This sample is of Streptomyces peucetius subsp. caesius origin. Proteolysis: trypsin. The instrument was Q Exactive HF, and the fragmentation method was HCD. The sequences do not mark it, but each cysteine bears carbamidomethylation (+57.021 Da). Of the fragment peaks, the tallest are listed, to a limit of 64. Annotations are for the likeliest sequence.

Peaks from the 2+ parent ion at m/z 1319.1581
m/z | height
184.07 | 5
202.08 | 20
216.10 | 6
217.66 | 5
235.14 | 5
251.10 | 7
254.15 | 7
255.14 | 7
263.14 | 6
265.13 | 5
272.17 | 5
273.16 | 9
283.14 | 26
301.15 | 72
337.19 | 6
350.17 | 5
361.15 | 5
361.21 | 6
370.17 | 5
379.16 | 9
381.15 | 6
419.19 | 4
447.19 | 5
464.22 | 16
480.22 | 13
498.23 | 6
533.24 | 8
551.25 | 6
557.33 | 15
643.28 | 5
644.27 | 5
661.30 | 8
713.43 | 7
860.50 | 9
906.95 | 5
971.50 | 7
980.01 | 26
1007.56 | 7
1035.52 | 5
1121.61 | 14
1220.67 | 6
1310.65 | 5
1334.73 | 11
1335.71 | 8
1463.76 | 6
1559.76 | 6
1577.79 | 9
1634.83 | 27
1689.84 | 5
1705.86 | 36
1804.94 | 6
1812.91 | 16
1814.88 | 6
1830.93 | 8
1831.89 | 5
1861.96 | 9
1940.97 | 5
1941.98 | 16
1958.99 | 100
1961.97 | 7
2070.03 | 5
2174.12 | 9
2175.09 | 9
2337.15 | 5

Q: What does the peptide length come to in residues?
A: A total of 24 residues.

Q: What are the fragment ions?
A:
m/z 361.21: y3 +VDK
m/z 557.33: y5 +PV
m/z 713.43: y6 +R
m/z 860.50: y7 +F
m/z 1007.56: y8 +F
m/z 1121.61: y9 +N
m/z 1220.67: y10 +V
m/z 1334.73: y11 +N
m/z 1463.76: y12 +E
m/z 1577.79: y13 +N
m/z 1634.83: y14 +G
m/z 1705.86: y15 +A
m/z 1804.94: y16 +V
m/z 1861.96: y17 +G
m/z 1958.99: y18 +P
m/z 980.01: y18²⁺
m/z 2174.12: y20 +SQ
m/z 2337.15: y21 +Y
m/z 202.08: b2 +NS
m/z 301.15: b3 +V
m/z 464.22: b4 +Y
m/z 551.25: b5 +S
m/z 1940.97: y18-H2O
m/z 1941.98: y18-NH3
m/z 971.50: y18-NH3²⁺
m/z 2070.03: y19-NH3
m/z 1035.52: y19-NH3²⁺
m/z 184.07: b2-H2O
m/z 283.14: b3-H2O
m/z 447.19: b4-NH3
m/z 533.24: b5-H2O
m/z 661.30: b6-H2O
m/z 273.16: a3
m/z 1310.65: precursor-NH3²⁺
m/z 216.10: internal SQ
m/z 235.14: internal VY-CO
m/z 251.10: internal YS
m/z 254.15: internal PGV
m/z 263.14: internal VY
m/z 350.17: internal SVY
m/z 361.15: internal YSQ-H2O
m/z 370.17: internal SQPG
m/z 379.16: internal YSQ

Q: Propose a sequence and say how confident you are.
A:
* NSVYSQPGVAGNENVNFFRPVVDK (prob. 99%)

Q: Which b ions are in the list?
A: b2, b3, b4 and b5.